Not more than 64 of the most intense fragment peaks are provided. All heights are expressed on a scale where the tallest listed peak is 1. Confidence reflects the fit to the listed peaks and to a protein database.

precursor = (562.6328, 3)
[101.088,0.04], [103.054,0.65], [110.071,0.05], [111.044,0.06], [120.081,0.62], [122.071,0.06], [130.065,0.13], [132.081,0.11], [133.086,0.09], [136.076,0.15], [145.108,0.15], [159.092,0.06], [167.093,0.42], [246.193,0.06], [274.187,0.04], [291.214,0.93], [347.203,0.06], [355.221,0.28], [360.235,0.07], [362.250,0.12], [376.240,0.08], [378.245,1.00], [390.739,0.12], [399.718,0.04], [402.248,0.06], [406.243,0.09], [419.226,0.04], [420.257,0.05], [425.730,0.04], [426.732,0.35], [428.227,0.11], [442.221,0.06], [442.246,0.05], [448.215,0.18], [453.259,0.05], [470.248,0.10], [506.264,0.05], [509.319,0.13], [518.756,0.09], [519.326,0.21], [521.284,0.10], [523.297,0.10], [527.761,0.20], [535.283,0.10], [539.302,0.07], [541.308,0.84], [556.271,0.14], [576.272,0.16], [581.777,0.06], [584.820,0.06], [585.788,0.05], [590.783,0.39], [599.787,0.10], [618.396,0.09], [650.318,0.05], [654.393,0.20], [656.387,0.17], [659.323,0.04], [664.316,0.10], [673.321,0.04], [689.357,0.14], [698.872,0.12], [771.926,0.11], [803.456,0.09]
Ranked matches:
1) [iTRAQ4plex]-TSDQIH[Carbamidomethyl]FFFAK[iTRAQ4plex], probable
Mass error: -3.0 ppm
Share of listed intensity explained: 27%
Bonds covered: 8 of 10
Neutral mass: 1684.877 Da
Marked peaks: 291.214 y1 +K[iTRAQ4plex], 362.250 y2 +A, 509.319 y3 +F, 656.387 y4 +F, 803.456 y5 +F, 448.215 b3 +[iTRAQ4plex]-TSD, 576.272 b4 +Q, 689.357 b5 +I, 442.221 b6++ +H[Carbamidomethyl], 274.187 y1-NH3, 110.071 immonium H, 120.081 immonium F, 145.108 tag ion

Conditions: organism=Homo sapiens. Sample details: material: brain vessel tissue; groups in itraq mix: control and three intracranial aneurysm subgroups (pooled). Protease for the digest: trypsin. Measured on LTQ Orbitrap (HCD).